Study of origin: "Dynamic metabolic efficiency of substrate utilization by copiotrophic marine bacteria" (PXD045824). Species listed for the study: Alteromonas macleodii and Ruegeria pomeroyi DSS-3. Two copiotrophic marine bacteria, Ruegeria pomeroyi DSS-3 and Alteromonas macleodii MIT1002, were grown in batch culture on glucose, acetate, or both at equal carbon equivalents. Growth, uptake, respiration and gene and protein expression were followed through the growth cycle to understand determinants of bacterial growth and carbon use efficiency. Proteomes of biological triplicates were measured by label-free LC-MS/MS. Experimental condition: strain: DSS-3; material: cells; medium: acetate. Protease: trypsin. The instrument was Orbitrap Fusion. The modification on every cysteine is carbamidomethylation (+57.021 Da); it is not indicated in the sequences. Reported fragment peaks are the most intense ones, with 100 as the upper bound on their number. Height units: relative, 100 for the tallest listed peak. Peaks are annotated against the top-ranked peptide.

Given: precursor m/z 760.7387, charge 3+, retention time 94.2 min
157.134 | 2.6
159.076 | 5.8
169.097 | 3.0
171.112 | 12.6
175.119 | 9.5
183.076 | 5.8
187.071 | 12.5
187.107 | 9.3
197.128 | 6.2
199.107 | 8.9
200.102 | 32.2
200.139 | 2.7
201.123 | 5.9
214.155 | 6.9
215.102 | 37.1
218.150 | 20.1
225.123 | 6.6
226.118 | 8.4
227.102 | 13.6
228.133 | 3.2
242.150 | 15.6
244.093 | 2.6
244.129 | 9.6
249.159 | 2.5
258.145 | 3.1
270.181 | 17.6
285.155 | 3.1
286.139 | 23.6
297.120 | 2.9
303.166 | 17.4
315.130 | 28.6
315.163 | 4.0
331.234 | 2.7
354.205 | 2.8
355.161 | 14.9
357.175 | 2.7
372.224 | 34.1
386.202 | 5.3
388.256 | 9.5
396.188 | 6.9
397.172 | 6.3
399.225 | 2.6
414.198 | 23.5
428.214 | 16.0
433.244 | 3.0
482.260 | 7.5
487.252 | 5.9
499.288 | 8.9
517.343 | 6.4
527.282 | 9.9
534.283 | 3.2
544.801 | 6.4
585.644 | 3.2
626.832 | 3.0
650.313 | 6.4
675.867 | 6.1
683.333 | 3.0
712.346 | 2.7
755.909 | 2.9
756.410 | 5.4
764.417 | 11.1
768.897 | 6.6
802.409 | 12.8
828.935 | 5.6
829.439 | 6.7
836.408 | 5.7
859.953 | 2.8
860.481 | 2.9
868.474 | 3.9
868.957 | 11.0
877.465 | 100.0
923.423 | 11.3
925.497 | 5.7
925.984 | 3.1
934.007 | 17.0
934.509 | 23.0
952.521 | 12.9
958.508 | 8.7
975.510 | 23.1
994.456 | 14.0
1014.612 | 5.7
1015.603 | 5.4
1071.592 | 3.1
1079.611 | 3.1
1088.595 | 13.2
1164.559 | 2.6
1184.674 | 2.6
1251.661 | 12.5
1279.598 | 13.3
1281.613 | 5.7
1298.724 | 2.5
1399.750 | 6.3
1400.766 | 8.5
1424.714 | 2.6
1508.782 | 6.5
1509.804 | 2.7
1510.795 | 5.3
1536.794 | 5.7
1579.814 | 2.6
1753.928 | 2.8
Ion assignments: 218.150 y2, 331.234 y3, 388.256 y4, 802.409 y8, 958.508 y9, 1071.592 y10, 1184.674 y11, 1298.724 y12, 1399.750 y13, 764.417 y14(2+), 828.935 y15(2+), 1753.928 y16, 877.465 y16(2+), 934.007 y17(2+), 215.102 b2, 286.139 b3, 414.198 b4, 527.282 b5, 200.139 y2-H2O, 201.123 y2-NH3, 499.288 y5-H2O, 1509.804 y14-H2O, 1510.795 y14-NH3, 755.909 y14-NH3(2+), 868.474 y16-H2O(2+), 868.957 y16-NH3(2+), 925.497 y17-NH3(2+), 396.188 b4-H2O, 397.172 b4-NH3, 187.107 a2, 258.145 a3, 386.202 a4, 159.076 internal-DA-CO, 171.112 internal-GI, 187.071 internal-DA, 199.107 internal-PE-CO, 200.102 internal-AQ, 227.102 internal-PE, 228.133 internal-NL, 315.130 internal-DAQ, 355.161 internal-PEQ, 428.214 internal-DAQL, 683.333 internal-PEQTNL, 829.439 y15(2+) iso1, 934.509 y17(2+) iso1, 1400.766 y13 iso1
Peptide candidates: {"VDAQLPEQTNLLRPGMEGIAK": "99%"}
PTMs: none
Chemical formula: C98H166N28O32S
Precursor error: -0.0 ppm
Matched intensity: 59%
Cleavages seen: 15 of 20
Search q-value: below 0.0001
From protein: GAF domain protein (SPO2715, Q5LPY1)
Organism: Ruegeria pomeroyi
Measured neutral mass: 2279.194 Da
Residues whose order the peaks leave open: V1-D2, P14-E17, A20-K21
Probable second peptide in the scan: LQDGLASWYDPQK (2+, m/z 760.87): 242.150 b2, 357.175 b3, 372.224 y3, 487.252 y4, 650.313 y5, 923.423 y7, 994.456 y8, 1164.559 y10, 1279.598 y11